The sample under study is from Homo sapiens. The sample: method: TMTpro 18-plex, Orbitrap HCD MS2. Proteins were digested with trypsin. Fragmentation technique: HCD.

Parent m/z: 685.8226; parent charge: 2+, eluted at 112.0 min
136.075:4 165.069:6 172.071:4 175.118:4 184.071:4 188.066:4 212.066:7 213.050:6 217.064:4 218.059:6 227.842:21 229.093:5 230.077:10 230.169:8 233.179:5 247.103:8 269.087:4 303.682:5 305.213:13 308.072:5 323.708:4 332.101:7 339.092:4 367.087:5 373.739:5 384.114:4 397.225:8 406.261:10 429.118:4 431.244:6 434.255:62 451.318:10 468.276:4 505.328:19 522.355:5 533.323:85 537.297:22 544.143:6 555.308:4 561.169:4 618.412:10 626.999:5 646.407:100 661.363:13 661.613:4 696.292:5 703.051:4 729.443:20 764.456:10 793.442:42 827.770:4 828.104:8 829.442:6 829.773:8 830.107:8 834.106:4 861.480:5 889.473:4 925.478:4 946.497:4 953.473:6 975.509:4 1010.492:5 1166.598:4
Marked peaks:
int GN: 172.071
int C[+57.0215]G: 218.059
y2-18: 229.093
y2-17: 230.077
y2: 247.103
intact tag: 305.213
int M[+15.9949]C[+57.0215]: 308.072
int C[+57.0215]GN: 332.101
a1: 406.261
b1: 434.255
a2: 505.328
b2: 533.323
y5-17: 561.169
a3: 618.412
b3: 646.407
b4-64: 729.443
b4: 793.442
b5-64: 889.473
a5: 925.478
b6-64: 946.497
b5: 953.473
b6: 1010.492
Proposed sequence: [+304.2071]-EVLM[+15.9949]C[+57.0215]GNNN
Probability correct: 0.99
Modified residues: a TMTpro tag on the N-terminus, oxidation on M4 and carbamidomethylation on C5
Molecular formula: C48[13C]7H92N14[15N]2O20S2
Precursor mass error: +1.1 ppm
Share of listed intensity explained: 62%
Backbone bonds with an ion: 7 of 8
Source protein: DNA (cytosine-5)-methyltransferase 3A (DNMT3A, Q9Y6K1)
Position in protein: 545-553
Organism: Homo sapiens
Specificity: one end was not made by the enzyme